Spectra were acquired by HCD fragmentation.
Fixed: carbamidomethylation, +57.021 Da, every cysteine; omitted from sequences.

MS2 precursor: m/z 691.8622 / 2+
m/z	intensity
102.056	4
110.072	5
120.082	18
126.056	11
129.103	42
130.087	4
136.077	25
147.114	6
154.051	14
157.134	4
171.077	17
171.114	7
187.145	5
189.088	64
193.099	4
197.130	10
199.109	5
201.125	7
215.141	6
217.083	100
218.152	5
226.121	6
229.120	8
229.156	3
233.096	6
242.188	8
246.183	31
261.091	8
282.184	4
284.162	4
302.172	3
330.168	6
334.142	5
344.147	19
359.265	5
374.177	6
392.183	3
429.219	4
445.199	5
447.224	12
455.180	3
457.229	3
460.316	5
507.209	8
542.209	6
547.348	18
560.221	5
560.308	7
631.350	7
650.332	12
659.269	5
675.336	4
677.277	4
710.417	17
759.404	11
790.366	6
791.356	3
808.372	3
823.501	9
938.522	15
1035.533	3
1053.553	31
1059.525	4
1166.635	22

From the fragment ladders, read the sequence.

The precursor ion (m/z 691.8622, charge 2+) has a neutral mass of 1381.710 Da.

From the C-terminus, the y series, with water plus one proton (19.018) as its origin:
y2 246.183: +227.165 = possibly K + V
y3 359.265: +113.082 = L/I
y4 460.316: +101.051 = T
y5 547.348: +87.032 = S
y6 710.417: +163.069 = Y
y7 823.501: +113.084 = L/I
y8 938.522: +115.021 = D
y9 1053.553: +115.031 = D
y10 1166.635: +113.082 = L/I
Delta (MH+ - last y): 216.08 = possibly D + T, or E + S

b series read N-terminus first; origin at a proton (1.007):
b2 217.083: +216.076 = possibly D + T, or E + S
b3 330.168: +113.085 = L/I
b4 445.199: +115.031 = D
b5 560.221: +115.022 = D

Putting the steps together: <gap 216.076>LDDLYSTL<gap 227.165>. This is not a full sequence. Read L as L or I.

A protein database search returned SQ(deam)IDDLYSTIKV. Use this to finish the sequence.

The gap of 216.076 is SQ(deam), calculated 216.075.
The gap of 227.165 is KV, calculated 227.163.
Peptide mass: 1381.698 Da (calculated).

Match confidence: firm
Labelled peaks:
| m/z | ion |
|---|---|
| 136.077 | imm Y |
| 187.145 | internal TI-CO |
| 189.088 | a2 |
| 197.130 | internal TI-H2O |
| 201.125 | internal ID-CO |
| 215.141 | internal TI |
| 217.083 | b2 |
| 229.120 | internal ID |
| 229.156 | y2-NH3 |
| 242.188 | internal IK |
| 246.183 | y2 |
| 302.172 | a3 |
| 330.168 | b3 |
| 344.147 | internal IDD |
| 359.265 | y3 |
| 392.183 | internal DLY |
| 445.199 | b4 |
| 457.229 | internal IDDL |
| 460.316 | y4 |
| 507.209 | internal DDLY |
| 542.209 | b5-H2O |
| 547.348 | y5 |
| 560.221 | b5 |
| 710.417 | y6 |
| 823.501 | y7 |
| 938.522 | y8 |
| 1035.533 | y9-H2O |
| 1053.553 | y9 |
| 1166.635 | y10 |